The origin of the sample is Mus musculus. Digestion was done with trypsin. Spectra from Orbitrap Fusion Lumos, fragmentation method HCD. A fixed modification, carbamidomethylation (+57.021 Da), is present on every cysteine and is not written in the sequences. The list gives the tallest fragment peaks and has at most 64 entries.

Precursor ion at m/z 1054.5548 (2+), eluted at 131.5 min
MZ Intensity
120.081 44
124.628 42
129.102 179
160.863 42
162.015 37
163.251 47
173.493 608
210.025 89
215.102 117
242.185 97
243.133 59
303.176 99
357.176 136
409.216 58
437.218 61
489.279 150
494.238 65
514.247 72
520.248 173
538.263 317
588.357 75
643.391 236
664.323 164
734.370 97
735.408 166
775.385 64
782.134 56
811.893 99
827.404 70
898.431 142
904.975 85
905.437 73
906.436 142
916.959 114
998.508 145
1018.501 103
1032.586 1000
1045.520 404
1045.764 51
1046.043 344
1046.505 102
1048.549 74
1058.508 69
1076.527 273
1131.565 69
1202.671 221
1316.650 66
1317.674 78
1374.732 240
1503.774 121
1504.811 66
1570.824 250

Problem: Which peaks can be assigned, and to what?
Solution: {"303.176": "y3 +AGR", "489.279": "y5 +SV", "588.357": "y6 +V", "735.408": "y7 +F", "1032.586": "y10 +PTV", "1202.671": "y12 +GI", "1374.732": "y14 +GD", "1503.774": "y15 +E", "898.431": "y17++ +EY", "242.185": "b2 +IK", "734.370": "b6", "906.436": "b8 +GD", "1076.527": "b10 +GI", "1058.508": "b10-H2O", "1046.043": "precursor-NH3++", "120.081": "immonium F"}

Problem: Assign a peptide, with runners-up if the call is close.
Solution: IKAEYEGDGIPTVFVSVAGR
Confidence in the match: near certain
Other contenders: -

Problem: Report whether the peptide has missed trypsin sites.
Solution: Missed cleavages: 1; C-terminal to K2.